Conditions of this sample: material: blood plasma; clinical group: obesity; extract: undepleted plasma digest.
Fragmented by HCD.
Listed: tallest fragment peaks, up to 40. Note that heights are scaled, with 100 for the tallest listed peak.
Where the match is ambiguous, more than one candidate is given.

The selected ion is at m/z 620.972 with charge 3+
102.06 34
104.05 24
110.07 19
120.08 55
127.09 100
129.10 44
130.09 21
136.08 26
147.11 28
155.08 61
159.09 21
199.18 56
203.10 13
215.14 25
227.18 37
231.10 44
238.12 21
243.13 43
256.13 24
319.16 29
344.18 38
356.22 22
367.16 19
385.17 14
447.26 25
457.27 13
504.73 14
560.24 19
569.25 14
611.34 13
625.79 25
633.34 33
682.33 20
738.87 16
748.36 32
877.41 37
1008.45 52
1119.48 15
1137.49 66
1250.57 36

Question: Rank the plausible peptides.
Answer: GPTELLIEMEDWKGDK (prob. 0.99)

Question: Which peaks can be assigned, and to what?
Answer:
| m/z | ion |
|---|---|
| 102.06 | imm E |
| 104.05 | imm M |
| 127.09 | a2+ |
| 129.10 | y1-H2O+ |
| 130.09 | y1-NH3+ |
| 147.11 | y1+ |
| 155.08 | b2+ |
| 159.09 | imm W |
| 199.18 | internal-LL-CO |
| 203.10 | internal-TE-CO |
| 215.14 | internal-EL-CO |
| 227.18 | internal-LL |
| 231.10 | internal-TE |
| 238.12 | b3-H2O+ |
| 243.13 | internal-EL |
| 256.13 | b3+ |
| 319.16 | y3+ |
| 344.18 | internal-TEL |
| 356.22 | internal-ELL |
| 367.16 | b4-H2O+ |
| 385.17 | b4+ |
| 447.26 | y4+ |
| 457.27 | internal-TELL |
| 504.73 | y8++ |
| 560.24 | y9-H2O++ |
| 569.25 | y9++ |
| 611.34 | b6+ |
| 625.79 | y10++ |
| 633.34 | y5+ |
| 682.33 | y11++ |
| 738.87 | y12++ |
| 748.36 | y6+ |
| 877.41 | y7+ |
| 1008.45 | y8+ |
| 1119.48 | y9-H2O+ |
| 1137.49 | y9+ |
| 1250.57 | y10+ |

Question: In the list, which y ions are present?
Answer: y1, y3, y4, y5, y6, y7, y8, y9, y10, y11 and y12.

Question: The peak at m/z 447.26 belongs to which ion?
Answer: The ion observed at m/z 447.26 is y4+. It represents the last 4 residues (KGDK), charge 1+.

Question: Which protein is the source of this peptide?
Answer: Fibrinogen beta chain (FGB, P02675), residues 336 to 351.

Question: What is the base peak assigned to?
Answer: That peak, m/z 127.09, is a2+: the first 2 residues (GP), charge 1+, minus CO.